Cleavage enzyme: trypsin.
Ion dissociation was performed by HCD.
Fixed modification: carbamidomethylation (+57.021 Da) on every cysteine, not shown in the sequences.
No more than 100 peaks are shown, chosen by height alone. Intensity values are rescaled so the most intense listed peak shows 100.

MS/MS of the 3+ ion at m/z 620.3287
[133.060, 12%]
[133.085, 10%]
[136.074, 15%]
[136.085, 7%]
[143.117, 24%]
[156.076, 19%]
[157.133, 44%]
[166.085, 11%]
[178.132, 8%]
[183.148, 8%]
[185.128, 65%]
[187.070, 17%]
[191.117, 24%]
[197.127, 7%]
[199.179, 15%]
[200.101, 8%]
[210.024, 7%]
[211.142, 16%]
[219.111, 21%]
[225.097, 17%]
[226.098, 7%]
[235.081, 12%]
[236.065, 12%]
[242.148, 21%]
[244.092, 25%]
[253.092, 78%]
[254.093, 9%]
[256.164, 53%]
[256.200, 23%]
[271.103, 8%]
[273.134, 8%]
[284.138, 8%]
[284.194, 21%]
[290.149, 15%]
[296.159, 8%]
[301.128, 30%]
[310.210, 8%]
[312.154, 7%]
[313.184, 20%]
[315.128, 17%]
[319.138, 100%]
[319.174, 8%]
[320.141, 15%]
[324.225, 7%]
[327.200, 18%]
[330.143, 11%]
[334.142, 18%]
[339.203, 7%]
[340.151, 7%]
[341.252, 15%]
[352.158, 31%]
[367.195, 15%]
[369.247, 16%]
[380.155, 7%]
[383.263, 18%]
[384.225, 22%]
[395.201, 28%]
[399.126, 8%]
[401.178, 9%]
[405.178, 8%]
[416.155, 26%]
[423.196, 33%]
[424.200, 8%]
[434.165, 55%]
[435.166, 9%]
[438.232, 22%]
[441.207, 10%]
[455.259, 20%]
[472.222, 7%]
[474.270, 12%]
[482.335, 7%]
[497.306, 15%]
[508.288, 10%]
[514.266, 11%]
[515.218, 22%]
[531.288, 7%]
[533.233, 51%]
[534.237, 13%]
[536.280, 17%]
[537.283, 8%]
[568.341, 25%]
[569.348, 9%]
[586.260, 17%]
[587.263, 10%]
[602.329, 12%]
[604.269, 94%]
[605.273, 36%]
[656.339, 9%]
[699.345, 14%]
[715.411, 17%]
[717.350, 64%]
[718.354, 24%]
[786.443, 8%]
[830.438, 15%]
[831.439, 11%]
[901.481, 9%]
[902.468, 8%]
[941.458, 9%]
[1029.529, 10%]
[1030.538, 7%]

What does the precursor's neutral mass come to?
1857.964 Da, from (m/z − 1.00728) × 3.

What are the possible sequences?
IAALQAFADQLIAVDHY
Confidence: 99%

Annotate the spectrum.
319.138 [y2 +HY], 434.165 [y3 +D], 533.233 [y4 +V], 604.269 [y5 +A], 717.350 [y6 +I], 830.438 [y7 +L], 185.128 [b2 +IA], 256.164 [b3 +A], 369.247 [b4 +L], 497.306 [b5 +Q], 568.341 [b6 +A], 715.411 [b7 +F], 786.443 [b8 +A], 901.481 [b9 +D], 1029.529 [b10 +Q], 301.128 [y2-H2O], 416.155 [y3-H2O], 515.218 [y4-H2O], 586.260 [y5-H2O], 699.345 [y6-H2O], 157.133 [a2], 341.252 [a4], 187.070 [AD internal], 191.117 [AF-CO internal], 200.101 [QA internal], 219.111 [AF internal], 225.097 [DH-CO internal], 242.148 [LQ internal], 244.092 [DQ internal], 253.092 [DH internal], 284.194 [IAV internal], 290.149 [AFA internal], 313.184 [ALQ internal], 315.128 [ADQ internal], 352.158 [VDH internal], 384.225 [AALQ internal], 405.178 [AFAD internal], 423.196 [AVDH internal], 136.074 [imm Y], 254.093 [DH internal 13C], 320.141 [y2 13C], 424.200 [AVDH internal 13C], 435.166 [y3 13C], 534.237 [y4 13C], 569.348 [b6 13C], 587.263 [y5-H2O 13C], 605.273 [y5 13C], 718.354 [y6 13C], 831.439 [y7 13C], 1030.538 [b10 13C]

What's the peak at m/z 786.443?
Peak at m/z 786.443, assigned b8: the first 8 residues (IAALQAFA), charge 1+.

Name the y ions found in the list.
y2, y3, y4, y5, y6 and y7.

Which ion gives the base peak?
m/z 319.138 is labelled y2, which refers to the last 2 residues (HY), charge 1+.

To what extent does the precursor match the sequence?
Against the calculated m/z of 620.3281, the error is +1.0 ppm.